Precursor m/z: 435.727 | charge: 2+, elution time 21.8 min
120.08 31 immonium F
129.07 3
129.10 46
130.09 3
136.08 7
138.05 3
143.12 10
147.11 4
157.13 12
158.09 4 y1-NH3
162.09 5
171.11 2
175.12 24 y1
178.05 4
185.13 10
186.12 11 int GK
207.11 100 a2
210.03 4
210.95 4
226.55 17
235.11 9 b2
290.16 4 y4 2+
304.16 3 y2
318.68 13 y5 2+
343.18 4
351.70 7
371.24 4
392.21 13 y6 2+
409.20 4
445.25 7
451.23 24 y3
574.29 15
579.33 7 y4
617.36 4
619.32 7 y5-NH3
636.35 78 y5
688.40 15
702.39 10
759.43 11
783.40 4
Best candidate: SFGKFER - near certain
Modifications: none
Molecular formula: C40H59N11O11
Share of listed intensity explained: 60%
Bond coverage: 6 of 6
Protein: Hsp20/alpha crystallin family protein (CBS1_01060, A0ABX5QPZ0)
Location: 95-101
Residues the ladder does not order: none

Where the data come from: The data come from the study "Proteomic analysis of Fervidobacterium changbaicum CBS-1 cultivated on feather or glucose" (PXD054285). Sample source (organism): Fervidobacterium changbaicum. Enzyme used for proteolysis: trypsin. Instrument = Orbitrap Exploris 480.